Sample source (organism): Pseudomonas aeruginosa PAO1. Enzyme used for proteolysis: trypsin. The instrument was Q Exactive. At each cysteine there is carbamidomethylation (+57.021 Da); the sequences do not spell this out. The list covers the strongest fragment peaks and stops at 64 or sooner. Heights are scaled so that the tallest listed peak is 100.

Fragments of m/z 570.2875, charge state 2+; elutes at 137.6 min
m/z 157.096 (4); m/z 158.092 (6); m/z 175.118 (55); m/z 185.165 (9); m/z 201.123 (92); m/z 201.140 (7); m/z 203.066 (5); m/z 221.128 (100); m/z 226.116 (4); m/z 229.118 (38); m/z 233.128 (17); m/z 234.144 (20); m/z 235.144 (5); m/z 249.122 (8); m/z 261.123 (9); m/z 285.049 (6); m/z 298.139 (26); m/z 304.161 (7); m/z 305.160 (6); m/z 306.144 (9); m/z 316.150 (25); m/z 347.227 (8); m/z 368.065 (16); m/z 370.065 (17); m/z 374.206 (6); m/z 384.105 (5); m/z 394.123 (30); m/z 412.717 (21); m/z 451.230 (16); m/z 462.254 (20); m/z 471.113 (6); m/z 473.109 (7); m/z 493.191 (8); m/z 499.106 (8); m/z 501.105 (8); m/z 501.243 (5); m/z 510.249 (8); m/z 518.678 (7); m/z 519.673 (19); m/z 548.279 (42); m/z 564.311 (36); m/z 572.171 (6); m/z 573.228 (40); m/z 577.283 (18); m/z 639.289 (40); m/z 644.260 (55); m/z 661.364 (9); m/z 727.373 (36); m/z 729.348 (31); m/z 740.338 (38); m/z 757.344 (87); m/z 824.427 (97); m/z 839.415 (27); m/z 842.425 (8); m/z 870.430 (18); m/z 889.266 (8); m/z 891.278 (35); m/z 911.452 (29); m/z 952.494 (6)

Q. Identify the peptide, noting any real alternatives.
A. DLSPYLFER, probability 0.98

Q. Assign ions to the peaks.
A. y1-NH3 = 158.092, y1 = 175.118, a2 = 201.123, b2 = 229.118, b3-H2O = 298.139, y2 = 304.161, b3 = 316.150, int PYL = 374.206, y6++ = 412.717, y3 = 451.230, y4 = 564.311, y5 = 727.373, y6 = 824.427, y7 = 911.452

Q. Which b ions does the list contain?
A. b2 and b3.